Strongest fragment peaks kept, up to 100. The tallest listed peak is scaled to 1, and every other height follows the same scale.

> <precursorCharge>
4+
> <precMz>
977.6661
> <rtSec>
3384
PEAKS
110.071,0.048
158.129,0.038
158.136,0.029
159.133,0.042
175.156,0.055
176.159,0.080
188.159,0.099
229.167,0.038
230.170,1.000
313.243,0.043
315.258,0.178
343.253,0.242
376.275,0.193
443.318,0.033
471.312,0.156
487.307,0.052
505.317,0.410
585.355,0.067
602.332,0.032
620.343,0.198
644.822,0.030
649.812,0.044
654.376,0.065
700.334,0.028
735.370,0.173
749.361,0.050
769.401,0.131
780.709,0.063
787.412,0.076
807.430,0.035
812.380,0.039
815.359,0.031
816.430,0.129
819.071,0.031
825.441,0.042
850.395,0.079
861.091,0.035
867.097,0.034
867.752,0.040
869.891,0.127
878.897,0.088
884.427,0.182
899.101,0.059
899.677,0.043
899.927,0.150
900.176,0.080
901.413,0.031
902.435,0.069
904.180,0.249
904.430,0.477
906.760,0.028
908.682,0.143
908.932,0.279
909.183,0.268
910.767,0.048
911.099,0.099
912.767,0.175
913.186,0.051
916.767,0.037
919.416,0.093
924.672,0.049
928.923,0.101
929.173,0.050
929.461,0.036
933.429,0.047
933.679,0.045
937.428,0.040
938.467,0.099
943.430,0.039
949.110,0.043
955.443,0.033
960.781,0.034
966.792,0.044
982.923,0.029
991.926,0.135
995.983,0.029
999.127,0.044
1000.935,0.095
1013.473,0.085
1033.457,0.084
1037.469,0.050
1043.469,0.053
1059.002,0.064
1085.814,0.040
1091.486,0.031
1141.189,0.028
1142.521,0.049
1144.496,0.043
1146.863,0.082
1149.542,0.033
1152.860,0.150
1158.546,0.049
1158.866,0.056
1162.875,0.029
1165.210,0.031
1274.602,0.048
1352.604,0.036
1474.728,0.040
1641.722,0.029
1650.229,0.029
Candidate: no reliable match

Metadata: The material is from Homo sapiens. Sample details: material: biliary tract cancer cells; strain: KKU-100; time: 30 min; extract: Fe(III)-IMAC phosphopeptide enrichment. The protease here was trypsin. Acquired on Q Exactive.